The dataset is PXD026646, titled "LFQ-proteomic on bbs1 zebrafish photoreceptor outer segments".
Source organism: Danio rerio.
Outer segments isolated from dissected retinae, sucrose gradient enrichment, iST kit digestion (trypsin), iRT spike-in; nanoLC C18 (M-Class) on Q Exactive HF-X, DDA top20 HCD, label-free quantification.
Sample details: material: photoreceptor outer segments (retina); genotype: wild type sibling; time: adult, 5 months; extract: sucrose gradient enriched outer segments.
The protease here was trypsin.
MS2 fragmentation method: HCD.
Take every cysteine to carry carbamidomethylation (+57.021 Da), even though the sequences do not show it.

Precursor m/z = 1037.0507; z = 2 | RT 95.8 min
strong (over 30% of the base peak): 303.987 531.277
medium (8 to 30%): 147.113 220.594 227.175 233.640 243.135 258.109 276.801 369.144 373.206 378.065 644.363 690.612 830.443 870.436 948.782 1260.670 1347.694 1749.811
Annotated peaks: y1 +K (147.113) | y5 (531.277) | y6 +I (644.363) | y7 +W (830.443) | y11 (1260.670) | y12 +S (1347.694) | b2 +LI (227.175) | internal IE (243.135) | internal EQ (258.109)
Peptide candidates: {"LIIEEQSGPYIWIPSAEK": "strong, 90%"}
Formula: C97H149N21O29; Theoretical neutral mass: 2072.0830 Da; Precursor error: +1.9 ppm; Matched intensity: 52%; Cleavages seen: 7 of 17; From protein: Disks large homolog 3 isoform X4 (dlg3, A0A8M9QGS1); Location: 914-931; Taxon: Danio rerio; Observed mass: 2072.087 Da